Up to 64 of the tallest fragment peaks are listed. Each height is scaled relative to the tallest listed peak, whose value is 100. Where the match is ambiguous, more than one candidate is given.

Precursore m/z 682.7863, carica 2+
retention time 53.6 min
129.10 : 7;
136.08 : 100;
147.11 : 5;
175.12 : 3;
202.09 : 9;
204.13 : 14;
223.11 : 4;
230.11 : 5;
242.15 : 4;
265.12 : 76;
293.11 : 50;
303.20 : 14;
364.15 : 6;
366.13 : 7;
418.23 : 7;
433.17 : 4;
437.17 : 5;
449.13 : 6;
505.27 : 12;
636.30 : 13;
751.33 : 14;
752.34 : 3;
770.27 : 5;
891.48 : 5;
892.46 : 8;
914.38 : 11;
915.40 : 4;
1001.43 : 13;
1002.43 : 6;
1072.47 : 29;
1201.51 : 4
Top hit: YEASYDMSDVGK, probability 0.99
PTMs: none
Molecular formula: C58H85N13O23S
Precursor mass error: -1.6 ppm
Order not fixed by the main ion series: none
Peak assignments:
- 129.10: y1-H2O
- 136.08: imm Y
- 147.11: y1
- 204.13: y2
- 265.12: a2
- 293.11: b2
- 303.20: y3
- 364.15: b3
- 366.13: int. SYD
- 418.23: y4
- 433.17: b4-H2O
- 449.13: int. DMSD
- 505.27: y5
- 636.30: y6
- 751.33: y7
- 914.38: y8
- 1001.43: y9
- 1072.47: y10
- 1201.51: y11

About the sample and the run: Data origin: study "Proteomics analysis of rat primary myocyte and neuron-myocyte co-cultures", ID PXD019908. Origin (species): Rattus norvegicus. The sample: material: neonatal cardiomyocyte and sympathetic neuron co-culture cells; treatment: co-culture with sympathetic stellate neurons. The protein sample was treated with trypsin for digestion. These spectra were measured on Q Exactive.